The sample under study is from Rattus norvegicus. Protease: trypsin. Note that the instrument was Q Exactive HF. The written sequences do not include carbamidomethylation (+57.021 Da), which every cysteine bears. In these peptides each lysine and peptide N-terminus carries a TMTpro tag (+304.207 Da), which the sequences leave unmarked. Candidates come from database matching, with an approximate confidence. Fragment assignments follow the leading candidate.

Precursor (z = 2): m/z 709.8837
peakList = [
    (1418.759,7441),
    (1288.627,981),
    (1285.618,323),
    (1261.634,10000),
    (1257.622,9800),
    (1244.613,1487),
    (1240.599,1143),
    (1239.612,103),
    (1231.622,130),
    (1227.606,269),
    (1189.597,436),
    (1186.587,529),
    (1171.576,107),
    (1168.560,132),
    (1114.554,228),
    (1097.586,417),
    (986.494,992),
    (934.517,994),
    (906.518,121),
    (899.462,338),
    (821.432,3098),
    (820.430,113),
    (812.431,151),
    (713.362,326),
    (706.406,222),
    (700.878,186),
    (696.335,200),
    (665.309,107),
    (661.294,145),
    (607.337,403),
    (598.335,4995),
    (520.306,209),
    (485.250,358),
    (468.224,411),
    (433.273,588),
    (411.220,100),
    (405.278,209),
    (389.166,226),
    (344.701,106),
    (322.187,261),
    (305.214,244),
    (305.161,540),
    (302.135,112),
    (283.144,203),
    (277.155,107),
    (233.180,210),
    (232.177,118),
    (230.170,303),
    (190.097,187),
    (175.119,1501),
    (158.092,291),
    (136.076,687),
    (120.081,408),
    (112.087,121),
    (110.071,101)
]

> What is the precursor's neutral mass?
Neutral mass: 1417.753 Da; formula: (m/z − 1.00728) × 2.

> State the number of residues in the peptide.
Its length is 9 residues.

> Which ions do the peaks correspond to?
p at 1418.76, y4 at 598.34, b5 at 821.43, y1 at 175.12, b6 at 934.52, y8 at 986.49, imm(Y) at 136.08, b1 at 433.27, y2-NH3 at 305.16, b7 at 1097.59, y3-NH3 at 468.22, imm(F) at 120.08, b3 at 607.34, y3 at 485.25, y7 at 899.46, y5 at 713.36, y1-NH3 at 158.09, y2 at 322.19, cleaved tag at 305.21, internal SSVD at 389.17, b4 at 706.41, a1 at 405.28, b2 at 520.31, y5-NH3 at 696.34, p-H2O²⁺ at 700.88, y6 at 812.43, imm(R-NH3) at 112.09, a6 at 906.52, internal SVD at 302.14

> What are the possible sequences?
QSSVDIYFR (confidence 99%)

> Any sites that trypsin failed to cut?
Count: 0.